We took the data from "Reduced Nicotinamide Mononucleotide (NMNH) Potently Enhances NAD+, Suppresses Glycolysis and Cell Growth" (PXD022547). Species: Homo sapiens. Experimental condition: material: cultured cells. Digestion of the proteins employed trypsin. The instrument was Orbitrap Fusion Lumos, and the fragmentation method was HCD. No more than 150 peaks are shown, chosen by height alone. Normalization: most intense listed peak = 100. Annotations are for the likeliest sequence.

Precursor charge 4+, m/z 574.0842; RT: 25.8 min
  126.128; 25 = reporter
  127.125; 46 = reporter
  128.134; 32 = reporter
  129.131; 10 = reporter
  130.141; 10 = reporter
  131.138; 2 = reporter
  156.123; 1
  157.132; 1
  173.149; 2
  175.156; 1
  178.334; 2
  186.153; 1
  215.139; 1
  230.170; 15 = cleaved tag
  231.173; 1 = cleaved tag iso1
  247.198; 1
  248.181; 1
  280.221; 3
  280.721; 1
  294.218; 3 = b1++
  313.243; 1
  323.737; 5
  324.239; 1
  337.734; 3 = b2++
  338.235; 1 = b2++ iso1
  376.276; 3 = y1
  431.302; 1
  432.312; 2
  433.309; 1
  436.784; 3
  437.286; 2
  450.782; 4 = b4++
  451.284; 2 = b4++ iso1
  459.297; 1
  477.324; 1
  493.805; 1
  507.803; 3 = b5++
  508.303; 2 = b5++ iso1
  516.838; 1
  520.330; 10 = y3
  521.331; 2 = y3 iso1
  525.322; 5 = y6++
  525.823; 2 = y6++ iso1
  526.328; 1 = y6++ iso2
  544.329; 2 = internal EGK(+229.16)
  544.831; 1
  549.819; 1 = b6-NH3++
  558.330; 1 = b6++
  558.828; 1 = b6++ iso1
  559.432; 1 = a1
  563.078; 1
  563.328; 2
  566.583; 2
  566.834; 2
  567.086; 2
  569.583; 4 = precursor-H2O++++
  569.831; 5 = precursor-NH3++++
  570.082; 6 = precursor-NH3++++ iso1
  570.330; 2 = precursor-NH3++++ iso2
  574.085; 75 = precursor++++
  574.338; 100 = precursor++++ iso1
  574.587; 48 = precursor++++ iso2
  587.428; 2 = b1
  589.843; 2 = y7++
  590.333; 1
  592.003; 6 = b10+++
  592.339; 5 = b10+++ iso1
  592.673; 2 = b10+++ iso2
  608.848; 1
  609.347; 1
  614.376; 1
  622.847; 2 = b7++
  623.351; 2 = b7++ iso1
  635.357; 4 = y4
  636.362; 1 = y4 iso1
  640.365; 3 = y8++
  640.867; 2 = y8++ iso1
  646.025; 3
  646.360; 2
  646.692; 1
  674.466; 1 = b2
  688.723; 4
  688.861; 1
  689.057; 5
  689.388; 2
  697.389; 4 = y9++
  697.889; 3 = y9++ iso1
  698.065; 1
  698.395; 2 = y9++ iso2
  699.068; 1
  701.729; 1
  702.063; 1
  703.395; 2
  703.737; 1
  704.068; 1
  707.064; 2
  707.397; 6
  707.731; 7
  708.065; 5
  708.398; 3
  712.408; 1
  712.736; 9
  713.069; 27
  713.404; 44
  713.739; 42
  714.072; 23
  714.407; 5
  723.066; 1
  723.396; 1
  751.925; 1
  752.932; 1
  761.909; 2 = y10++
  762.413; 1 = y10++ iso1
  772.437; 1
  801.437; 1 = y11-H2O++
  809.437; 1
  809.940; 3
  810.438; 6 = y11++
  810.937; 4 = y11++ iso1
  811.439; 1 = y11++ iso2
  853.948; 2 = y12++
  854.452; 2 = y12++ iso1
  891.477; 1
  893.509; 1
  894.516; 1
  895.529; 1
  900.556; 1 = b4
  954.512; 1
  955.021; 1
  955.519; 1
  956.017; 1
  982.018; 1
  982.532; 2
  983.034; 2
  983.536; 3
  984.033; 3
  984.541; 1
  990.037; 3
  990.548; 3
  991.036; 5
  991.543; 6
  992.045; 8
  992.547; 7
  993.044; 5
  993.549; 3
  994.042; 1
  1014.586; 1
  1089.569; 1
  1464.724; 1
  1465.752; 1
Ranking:
  (+229.16)-K(+229.16)SPENTEGK(+229.16)DGSK(+229.16) (0.99)
Modified residues: a TMT 6/10/11-plex tag on the N-terminus, a TMT 6/10/11-plex tag on K1, a TMT 6/10/11-plex tag on K9 and a TMT 6/10/11-plex tag on K13
Chemical formula: C87[13C]16H173N21[15N]4O32
Monoisotopic mass: 2292.3097 Da
Precursor mass error: -0.9 ppm
Explained intensity: 61%
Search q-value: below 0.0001
From protein: High mobility group nucleosome-binding domain-containing protein 3 (HMGN3, Q15651)
Species: Homo sapiens
Stretches of unproven order: G8-K9, G11-S12